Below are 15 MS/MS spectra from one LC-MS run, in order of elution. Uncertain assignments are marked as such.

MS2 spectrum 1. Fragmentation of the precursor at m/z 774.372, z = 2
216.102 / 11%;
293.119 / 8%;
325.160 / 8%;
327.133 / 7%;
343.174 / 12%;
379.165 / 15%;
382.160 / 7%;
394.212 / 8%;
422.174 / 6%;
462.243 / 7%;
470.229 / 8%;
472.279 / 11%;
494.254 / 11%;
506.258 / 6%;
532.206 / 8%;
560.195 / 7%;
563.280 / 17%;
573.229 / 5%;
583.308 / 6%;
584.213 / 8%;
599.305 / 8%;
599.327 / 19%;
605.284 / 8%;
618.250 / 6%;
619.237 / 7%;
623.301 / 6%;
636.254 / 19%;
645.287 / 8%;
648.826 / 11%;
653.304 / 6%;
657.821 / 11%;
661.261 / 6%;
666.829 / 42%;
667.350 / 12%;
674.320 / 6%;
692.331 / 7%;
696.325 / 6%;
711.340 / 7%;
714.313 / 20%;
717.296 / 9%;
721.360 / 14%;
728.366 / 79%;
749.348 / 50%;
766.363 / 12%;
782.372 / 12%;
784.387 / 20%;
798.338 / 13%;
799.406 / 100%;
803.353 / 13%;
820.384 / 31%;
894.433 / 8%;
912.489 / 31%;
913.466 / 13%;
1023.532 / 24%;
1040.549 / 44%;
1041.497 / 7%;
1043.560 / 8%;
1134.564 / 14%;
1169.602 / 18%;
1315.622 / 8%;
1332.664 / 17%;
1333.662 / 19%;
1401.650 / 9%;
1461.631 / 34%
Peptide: QLRSGAGQ[Deamidated]LAGEAMSA
Assignment confidence: unlikely, 25%
Not ruled out: Q[Deamidated]LRSGAGQLAGEAMSA [unlikely, 20%]
Assigned peaks (top candidate):
y4 379.165
y7-H2O 618.250
y14-NH3 2+ 645.287
y8 749.348
b8-NH3 782.372
b8 799.406
b9 912.489
b11 1040.549
b12 1169.602

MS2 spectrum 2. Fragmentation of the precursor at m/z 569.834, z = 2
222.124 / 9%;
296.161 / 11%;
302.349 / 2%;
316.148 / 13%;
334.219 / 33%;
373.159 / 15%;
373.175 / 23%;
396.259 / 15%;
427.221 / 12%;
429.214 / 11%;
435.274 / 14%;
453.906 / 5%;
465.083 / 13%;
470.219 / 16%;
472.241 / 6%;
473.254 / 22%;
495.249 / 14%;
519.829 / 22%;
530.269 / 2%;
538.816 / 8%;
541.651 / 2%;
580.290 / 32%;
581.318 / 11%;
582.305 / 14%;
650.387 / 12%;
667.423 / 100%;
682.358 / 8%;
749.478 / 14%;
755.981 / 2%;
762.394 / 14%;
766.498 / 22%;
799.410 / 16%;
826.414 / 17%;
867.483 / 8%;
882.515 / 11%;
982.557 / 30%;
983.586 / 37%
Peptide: GVTDVPGLKPR
Assignment confidence: possible, 50%
Assigned peaks:
internal VTD 316.148
y6 2+ 334.219
b4 373.175
internal PGLK 396.259
b5 472.241
y6-NH3 650.387
y6 667.423
y7-NH3 749.478
y7 766.498
b9 867.483
y9 982.557

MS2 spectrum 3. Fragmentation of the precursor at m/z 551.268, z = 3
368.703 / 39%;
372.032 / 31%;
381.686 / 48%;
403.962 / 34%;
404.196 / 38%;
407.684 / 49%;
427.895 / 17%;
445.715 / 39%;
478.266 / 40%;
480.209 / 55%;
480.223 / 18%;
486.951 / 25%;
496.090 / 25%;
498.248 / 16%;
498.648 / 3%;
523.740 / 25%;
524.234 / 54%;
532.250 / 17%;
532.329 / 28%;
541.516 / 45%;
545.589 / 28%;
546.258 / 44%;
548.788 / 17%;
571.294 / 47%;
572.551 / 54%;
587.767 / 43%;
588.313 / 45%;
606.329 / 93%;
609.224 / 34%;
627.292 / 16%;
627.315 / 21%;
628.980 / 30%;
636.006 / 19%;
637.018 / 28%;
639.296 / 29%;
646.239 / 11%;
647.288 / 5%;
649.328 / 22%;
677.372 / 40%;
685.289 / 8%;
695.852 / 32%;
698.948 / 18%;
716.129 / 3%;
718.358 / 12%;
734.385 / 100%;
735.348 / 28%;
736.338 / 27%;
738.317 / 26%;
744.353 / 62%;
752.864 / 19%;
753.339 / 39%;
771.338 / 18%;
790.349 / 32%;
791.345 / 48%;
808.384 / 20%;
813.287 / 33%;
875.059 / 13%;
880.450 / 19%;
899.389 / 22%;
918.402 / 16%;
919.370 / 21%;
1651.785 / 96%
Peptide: FNVHEYQGAQIMSK
Assignment confidence: confident, 99%
Share of listed intensity explained: 38% | Specificity: one end was not made by the enzyme
Assigned peaks:
y4 478.266
internal NVHE 480.223
b4 498.248
b9 2+ 523.740
precursor-NH3 3+ 545.589
b10 2+ 587.767
y5-H2O 588.313
y5 606.329
b5 627.292
y6 677.372
y12 2+ 695.852
y7 734.385
b13-H2O 2+ 744.353
y13 2+ 752.864
b13 2+ 753.339
b6 790.349
b7 918.402
precursor 1651.785

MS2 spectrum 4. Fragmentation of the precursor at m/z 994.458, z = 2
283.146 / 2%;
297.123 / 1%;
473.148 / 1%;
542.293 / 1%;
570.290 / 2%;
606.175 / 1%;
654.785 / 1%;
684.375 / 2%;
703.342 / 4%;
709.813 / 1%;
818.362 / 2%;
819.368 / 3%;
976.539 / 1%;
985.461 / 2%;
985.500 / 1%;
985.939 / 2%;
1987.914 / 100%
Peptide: GEQAALIWEGN[Deamidated]DENERR
Assignment confidence: possible, 45%
Not ruled out: GEQAALIWEGNDEN[Deamidated]ERR [unlikely, 5%]
Assigned peaks (top candidate):
b3-H2O 297.123
a6 542.293
b6 570.290
y5 703.342
y11 2+ 709.813
y6 818.362
precursor-H2O 2+ 985.461
precursor-NH3 2+ 985.939
precursor 1987.914

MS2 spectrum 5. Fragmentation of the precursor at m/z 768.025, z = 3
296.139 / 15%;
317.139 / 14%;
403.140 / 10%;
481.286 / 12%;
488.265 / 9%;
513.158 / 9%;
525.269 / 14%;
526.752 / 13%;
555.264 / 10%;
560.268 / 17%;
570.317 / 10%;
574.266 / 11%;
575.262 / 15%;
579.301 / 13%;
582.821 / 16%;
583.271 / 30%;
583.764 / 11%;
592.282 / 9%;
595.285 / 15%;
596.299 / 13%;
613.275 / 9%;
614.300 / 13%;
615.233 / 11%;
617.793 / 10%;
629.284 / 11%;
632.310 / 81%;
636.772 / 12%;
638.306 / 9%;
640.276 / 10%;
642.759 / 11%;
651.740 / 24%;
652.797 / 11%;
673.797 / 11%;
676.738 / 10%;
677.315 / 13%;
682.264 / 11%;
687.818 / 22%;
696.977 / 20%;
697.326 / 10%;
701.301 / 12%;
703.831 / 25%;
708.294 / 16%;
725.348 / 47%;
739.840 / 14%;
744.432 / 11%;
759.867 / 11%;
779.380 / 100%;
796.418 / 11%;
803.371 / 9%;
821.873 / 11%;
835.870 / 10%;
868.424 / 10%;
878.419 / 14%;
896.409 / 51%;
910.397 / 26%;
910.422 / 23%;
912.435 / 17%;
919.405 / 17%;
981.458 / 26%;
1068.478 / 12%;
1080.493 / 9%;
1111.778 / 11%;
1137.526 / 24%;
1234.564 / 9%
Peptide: PVSPSGAEGGGPSGPSAMFGSGAGAGR
Assignment confidence: probable, 90%
Share of listed intensity explained: 45% | Specificity: one end was not made by the enzyme
Assigned peaks:
y6 488.265
b6 525.269
y13-H2O 2+ 574.266
y13 2+ 583.271
b7 596.299
y8-H2O 614.300
y8 632.310
y16 2+ 703.831
b8 725.348
y9 779.380
b11 896.409
y10 910.422
y11 981.458
y12 1068.478
b13 1080.493
b14 1137.526
b15 1234.564

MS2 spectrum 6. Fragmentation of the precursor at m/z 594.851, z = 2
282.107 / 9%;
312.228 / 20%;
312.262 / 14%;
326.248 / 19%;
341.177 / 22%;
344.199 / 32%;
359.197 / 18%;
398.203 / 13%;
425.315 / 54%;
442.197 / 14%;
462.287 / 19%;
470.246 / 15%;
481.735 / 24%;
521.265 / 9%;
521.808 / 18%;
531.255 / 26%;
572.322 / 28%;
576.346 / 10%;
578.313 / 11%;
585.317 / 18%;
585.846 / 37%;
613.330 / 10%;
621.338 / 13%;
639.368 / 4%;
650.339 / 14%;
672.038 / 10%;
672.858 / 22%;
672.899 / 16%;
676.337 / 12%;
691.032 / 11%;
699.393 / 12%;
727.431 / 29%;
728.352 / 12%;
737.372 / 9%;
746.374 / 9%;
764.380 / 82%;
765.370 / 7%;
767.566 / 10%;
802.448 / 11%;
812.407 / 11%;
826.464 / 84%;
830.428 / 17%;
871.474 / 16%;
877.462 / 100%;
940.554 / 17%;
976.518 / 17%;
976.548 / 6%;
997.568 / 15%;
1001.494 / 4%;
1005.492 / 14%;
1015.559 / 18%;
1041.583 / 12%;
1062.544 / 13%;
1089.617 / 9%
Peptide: VLVLN[Deamidated]AGSSSLK
Assignment confidence: possible, 50%
Assigned peaks:
b3 312.228
b4 425.315
y6 578.313
precursor-H2O 2+ 585.846
y8-H2O 746.374
y8 764.380
y9 877.462
y10 976.518
y11 1089.617

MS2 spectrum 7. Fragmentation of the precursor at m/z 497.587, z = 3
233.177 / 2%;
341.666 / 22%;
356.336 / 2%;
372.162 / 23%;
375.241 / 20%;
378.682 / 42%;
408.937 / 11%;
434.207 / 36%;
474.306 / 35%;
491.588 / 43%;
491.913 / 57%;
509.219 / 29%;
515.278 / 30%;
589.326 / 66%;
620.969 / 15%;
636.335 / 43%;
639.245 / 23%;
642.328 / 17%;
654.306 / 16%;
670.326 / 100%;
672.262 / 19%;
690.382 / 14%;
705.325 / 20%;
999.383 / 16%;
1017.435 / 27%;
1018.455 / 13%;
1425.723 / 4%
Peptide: GYAHLQMTDVISR
Assignment confidence: probable, 90%
Share of listed intensity explained: 58% | Specificity: one end was not made by the enzyme
Assigned peaks:
internal YAH 372.162
y3 375.241
y4 474.306
precursor-H2O 3+ 491.588
precursor-NH3 3+ 491.913
b9 2+ 509.219
y5 589.326
a6 642.328
b6 670.326
y6 690.382
b9 1017.435

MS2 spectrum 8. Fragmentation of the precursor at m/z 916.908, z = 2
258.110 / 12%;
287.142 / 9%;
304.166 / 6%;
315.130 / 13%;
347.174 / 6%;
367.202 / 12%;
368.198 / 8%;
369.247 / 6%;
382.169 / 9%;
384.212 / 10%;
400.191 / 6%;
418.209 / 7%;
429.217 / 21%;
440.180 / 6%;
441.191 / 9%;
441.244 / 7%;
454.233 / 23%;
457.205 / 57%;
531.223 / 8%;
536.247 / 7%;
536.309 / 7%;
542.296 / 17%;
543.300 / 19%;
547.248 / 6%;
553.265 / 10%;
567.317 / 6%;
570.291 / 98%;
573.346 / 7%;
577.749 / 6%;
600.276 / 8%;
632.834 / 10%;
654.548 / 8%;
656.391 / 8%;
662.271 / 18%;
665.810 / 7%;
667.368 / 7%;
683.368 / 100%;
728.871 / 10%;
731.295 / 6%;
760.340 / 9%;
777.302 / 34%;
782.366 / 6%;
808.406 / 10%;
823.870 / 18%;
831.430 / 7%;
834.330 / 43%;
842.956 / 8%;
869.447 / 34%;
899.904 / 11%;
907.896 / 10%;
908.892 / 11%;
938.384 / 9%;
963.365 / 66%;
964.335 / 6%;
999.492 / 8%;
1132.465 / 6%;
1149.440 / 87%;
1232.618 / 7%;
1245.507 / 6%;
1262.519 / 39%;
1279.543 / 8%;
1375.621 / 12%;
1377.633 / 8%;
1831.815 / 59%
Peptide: GEQAALIWEGN[Deamidated]DENER as its M+1 isotope
Assignment confidence: probable, 90%
Share of listed intensity explained: 71%
Assigned peaks:
internal EQ 258.110
y2 304.166
b3 315.130
internal AALI 369.247
y3-H2O 400.191
y3 418.209
internal IWE 429.217
b5-NH3 440.180
b5 457.205
a6 542.296
a6 M+1 543.300
y4 547.248
b6-NH3 553.265
b6 570.291
y5 662.271
b7 683.368
y6 777.302
y7 834.330
b8 869.447
precursor-NH3 2+ 907.896
y8 963.365
y9 1149.440
y10-NH3 1245.507
y10 1262.519
y11 1375.621
precursor 1831.815

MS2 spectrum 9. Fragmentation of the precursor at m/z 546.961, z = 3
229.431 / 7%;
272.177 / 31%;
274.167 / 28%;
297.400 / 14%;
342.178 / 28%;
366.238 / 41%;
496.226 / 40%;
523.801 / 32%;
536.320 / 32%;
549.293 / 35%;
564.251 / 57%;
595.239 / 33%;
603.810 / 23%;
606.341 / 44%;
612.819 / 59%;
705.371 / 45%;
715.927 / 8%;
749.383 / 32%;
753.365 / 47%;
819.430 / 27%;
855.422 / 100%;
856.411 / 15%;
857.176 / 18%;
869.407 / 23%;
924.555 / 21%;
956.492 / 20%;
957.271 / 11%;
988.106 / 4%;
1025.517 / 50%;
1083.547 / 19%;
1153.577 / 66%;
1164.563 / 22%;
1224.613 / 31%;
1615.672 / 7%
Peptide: MVLAAAGAVN[Deamidated]HDELVK
Assignment confidence: possible, 50%
Assigned peaks:
y12-H2O 2+ 603.810
y12 2+ 612.819
y7 855.422
y9 1025.517
y11 1153.577
y12 1224.613

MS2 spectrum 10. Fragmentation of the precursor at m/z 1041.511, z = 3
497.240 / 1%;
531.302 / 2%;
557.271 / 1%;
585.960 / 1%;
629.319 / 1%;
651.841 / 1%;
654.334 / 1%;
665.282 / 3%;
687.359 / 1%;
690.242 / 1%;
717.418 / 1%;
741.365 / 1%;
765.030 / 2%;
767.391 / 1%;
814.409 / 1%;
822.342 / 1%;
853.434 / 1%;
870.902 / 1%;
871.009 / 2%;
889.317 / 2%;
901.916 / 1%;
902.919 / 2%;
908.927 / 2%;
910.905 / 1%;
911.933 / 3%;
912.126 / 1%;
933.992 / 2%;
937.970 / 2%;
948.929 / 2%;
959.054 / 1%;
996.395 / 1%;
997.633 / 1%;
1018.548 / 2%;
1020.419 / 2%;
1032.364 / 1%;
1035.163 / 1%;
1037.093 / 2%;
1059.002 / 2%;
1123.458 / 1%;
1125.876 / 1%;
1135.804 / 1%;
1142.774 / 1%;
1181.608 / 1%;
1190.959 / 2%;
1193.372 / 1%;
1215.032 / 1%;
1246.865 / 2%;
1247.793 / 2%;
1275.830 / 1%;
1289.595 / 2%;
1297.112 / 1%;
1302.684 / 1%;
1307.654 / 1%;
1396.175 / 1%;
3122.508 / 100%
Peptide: PSGSEPGKLPAASQPDDDAPSTSAAASVGWLR
Assignment confidence: possible, 60%
Assigned peaks:
y4 531.302
y13 2+ 651.841
b14 2+ 654.334
y14 2+ 687.359
y6 717.418
b9 853.434
b19-H2O 2+ 901.916
b19 2+ 910.905
y13 1302.684
b14 1307.654
precursor 3122.508

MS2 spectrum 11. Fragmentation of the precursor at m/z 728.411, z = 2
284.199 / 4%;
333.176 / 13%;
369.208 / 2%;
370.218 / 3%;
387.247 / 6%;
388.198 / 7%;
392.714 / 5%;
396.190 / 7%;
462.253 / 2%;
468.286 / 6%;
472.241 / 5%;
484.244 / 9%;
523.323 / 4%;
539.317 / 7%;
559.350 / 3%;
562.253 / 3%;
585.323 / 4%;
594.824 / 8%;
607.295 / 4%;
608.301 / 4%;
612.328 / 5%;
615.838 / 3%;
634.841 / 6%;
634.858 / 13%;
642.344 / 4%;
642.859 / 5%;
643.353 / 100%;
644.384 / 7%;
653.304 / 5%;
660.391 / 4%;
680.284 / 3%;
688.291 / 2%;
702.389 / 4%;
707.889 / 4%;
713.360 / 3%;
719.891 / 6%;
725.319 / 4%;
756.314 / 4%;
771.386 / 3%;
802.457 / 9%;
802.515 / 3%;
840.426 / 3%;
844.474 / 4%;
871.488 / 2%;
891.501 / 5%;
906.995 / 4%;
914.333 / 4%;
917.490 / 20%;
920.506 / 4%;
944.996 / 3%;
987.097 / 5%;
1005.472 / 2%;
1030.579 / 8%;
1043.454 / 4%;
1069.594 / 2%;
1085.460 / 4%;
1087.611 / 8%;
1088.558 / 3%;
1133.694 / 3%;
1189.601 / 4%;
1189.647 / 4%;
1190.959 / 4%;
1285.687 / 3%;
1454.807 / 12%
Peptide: AVPTGLN[Deamidated]AATLIGEK
Assignment confidence: confident, 99%
Share of listed intensity explained: 48%
Assigned peaks:
y3 333.176
b4 369.208
b6 539.317
y5 559.350
y12 2+ 594.824
y13-NH3 2+ 634.841
y13 2+ 643.353
y6 660.391
precursor-NH3 2+ 719.891
y8 802.457
y9 917.490
y10 1030.579
y11-H2O 1069.594
y11 1087.611
y13 1285.687

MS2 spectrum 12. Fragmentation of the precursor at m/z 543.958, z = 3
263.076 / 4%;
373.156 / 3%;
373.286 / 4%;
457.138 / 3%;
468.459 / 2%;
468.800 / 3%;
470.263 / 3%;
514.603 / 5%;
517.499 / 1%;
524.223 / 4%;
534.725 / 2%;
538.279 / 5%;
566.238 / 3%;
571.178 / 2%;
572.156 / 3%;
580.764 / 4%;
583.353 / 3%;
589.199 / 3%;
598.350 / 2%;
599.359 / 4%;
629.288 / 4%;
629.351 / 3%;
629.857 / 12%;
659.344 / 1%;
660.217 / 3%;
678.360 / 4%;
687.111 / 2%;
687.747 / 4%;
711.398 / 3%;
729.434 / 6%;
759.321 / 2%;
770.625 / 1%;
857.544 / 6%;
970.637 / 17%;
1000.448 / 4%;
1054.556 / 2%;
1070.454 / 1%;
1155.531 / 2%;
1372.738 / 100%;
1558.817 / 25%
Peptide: AWN[Deamidated]GDDIKDAAVLIK
Assignment confidence: possible, 50%
Assigned peaks:
b3 373.156
y3 373.286
precursor-NH3 3+ 538.279
b12 2+ 629.288
y12 2+ 629.351
b6 660.217
y13-NH3 2+ 678.360
y8 857.544
y9 970.637
b10-NH3 1070.454
y13 1372.738
y14 1558.817

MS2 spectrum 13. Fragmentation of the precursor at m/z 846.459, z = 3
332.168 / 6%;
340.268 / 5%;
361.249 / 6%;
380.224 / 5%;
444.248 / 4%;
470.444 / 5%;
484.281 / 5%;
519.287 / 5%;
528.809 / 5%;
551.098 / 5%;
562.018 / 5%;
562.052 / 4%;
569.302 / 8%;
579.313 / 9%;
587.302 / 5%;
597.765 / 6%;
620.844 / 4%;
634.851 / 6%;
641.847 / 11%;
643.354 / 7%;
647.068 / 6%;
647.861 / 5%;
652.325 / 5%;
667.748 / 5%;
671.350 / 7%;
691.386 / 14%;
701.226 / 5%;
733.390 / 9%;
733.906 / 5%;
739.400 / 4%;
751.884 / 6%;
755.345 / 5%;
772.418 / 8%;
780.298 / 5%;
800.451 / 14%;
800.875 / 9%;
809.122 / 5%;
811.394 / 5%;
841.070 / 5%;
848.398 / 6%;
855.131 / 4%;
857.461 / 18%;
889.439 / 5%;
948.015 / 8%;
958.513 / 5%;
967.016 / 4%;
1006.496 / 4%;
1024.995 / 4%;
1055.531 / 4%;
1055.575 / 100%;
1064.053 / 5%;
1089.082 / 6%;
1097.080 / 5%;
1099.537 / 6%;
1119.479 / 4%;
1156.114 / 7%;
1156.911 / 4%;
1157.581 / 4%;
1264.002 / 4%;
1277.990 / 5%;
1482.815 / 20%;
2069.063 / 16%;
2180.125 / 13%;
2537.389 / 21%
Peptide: LLLESSGLKPEDVTPTGPN[Deamidated]NIITK
Assignment confidence: possible, 45%
Not ruled out: LLLESSGLKPEDVTPTGPNN[Deamidated]IITK [possible, 40%]
Assigned peaks (top candidate):
y3 361.249
y10-H2O 2+ 519.287
b12 2+ 641.847
b6 643.354
b13 2+ 691.386
b14-NH3 2+ 733.390
y7 800.451
y8 857.461
y18 2+ 948.015
y9 958.513
y10 1055.575
b21 2+ 1089.082
y22 2+ 1156.114
b14 1482.815
y20 2069.063
y21-H2O 2180.125
precursor 2537.389

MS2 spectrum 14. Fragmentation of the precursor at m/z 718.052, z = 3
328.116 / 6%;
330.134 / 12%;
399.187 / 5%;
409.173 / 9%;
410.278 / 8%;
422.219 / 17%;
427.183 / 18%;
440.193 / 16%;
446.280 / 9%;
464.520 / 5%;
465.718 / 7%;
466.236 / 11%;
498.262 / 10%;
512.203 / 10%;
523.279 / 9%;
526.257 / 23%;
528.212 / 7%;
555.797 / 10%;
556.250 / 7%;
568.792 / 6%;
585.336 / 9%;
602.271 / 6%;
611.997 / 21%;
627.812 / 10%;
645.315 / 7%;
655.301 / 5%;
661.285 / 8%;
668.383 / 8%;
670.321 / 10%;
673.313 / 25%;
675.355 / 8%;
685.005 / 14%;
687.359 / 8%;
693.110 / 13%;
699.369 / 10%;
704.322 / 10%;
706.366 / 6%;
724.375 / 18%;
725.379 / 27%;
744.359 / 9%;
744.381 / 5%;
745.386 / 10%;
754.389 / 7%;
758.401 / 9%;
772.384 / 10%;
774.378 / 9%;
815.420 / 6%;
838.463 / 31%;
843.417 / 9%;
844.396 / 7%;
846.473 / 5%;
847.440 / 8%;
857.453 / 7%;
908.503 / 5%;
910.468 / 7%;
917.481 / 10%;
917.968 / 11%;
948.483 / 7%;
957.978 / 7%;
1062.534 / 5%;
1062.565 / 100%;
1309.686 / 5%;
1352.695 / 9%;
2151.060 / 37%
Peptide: FAVPDDVVFVPQIPHNATGK as its M+1 isotope
Assignment confidence: probable, 90%
Share of listed intensity explained: 30%
Assigned peaks:
internal PDD 328.116
internal VPDD 427.183
y10-NH3 2+ 523.279
internal PQIPHN 687.359
y7-H2O 706.366
y7 724.375
y7 M+1 725.379
b7 744.359
b8 843.417
y17 2+ 917.481
y9-NH3 948.483
y10 1062.565

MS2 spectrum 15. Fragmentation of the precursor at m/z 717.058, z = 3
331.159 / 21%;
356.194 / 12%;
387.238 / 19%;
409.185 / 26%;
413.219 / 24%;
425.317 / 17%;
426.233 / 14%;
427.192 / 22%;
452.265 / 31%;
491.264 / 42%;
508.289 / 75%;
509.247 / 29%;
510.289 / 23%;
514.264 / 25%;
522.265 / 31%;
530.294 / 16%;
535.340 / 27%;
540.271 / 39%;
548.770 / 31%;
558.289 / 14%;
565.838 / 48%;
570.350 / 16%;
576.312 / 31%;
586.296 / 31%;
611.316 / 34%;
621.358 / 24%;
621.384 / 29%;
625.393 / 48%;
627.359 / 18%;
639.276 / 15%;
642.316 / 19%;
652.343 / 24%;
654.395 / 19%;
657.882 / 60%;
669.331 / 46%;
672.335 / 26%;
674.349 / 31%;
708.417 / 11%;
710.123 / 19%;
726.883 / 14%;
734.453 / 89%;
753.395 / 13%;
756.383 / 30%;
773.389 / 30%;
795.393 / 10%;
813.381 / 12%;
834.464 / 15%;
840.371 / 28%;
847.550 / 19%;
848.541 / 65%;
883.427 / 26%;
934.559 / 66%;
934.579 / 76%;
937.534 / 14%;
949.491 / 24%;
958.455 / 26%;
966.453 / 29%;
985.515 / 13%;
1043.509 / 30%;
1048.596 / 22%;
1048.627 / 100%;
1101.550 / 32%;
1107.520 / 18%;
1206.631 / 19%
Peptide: STAAQVQSGATVNSLLLGIYR
Assignment confidence: probable, 90%
Share of listed intensity explained: 38% | Specificity: one end was not made by the enzyme
Assigned peaks:
b4 331.159
internal QVQ 356.194
y4-NH3 491.264
y4 508.289
a6 530.294
b6-H2O 540.271
b6 558.289
y10-NH3 2+ 565.838
y5 621.384
b7-NH3 669.331
y6 734.453
b8 773.389
b9-NH3 813.381
y7 847.550
b10-H2O 883.427
y8 934.579
y9 1048.627
b12 1101.550

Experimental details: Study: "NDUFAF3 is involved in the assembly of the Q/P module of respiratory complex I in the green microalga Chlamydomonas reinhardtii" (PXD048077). The specimen is from Chlamydomonas reinhardtii. The study asks how mitochondrial complex I, including the ferredoxin bridge and carbonic anhydrase domain, is assembled in Chlamydomonas reinhardtii, focusing on the assembly factor NDUFAF3. Mitochondria from a strain with C-terminally 3xFLAG-tagged NDUFAF3 were used for anti-FLAG immunoprecipitations, compared with wild-type mitochondria. Protein G immunoprecipitations with or without TYKY antibodies were also run, and interacting proteins were identified by mass spectrometry. Sample conditions: material: purified mitochondria; extract: immunoprecipitation eluate. Peptides were produced with trypsin as the protease. Instrument | Q Exactive.